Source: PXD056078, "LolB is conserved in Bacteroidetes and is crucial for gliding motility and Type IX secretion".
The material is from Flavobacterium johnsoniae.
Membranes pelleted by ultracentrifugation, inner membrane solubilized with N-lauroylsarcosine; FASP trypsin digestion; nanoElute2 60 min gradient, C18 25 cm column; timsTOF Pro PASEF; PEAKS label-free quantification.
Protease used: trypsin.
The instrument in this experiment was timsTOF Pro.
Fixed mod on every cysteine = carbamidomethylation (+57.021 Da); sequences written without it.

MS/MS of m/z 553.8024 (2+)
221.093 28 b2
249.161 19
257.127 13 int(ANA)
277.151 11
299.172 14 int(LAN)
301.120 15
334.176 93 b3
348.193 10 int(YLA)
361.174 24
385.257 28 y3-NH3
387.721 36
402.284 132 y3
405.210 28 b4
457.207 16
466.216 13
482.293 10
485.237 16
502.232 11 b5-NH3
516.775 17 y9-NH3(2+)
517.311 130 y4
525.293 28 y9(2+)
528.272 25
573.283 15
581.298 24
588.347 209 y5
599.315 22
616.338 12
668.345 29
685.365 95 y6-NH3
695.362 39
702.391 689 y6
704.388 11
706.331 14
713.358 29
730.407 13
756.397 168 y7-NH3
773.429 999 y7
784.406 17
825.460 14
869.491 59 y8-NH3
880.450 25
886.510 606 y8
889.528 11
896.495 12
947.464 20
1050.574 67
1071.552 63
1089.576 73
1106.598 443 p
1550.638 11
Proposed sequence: GYLANADKVR, 0.99
Calculated mass: 1105.5880 Da | Share of listed intensity explained: 84% | Bonds covered: 7 of 9 | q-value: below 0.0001 | Observed mass: 1105.590 Da | Order not fixed by the main ion series: K8-R10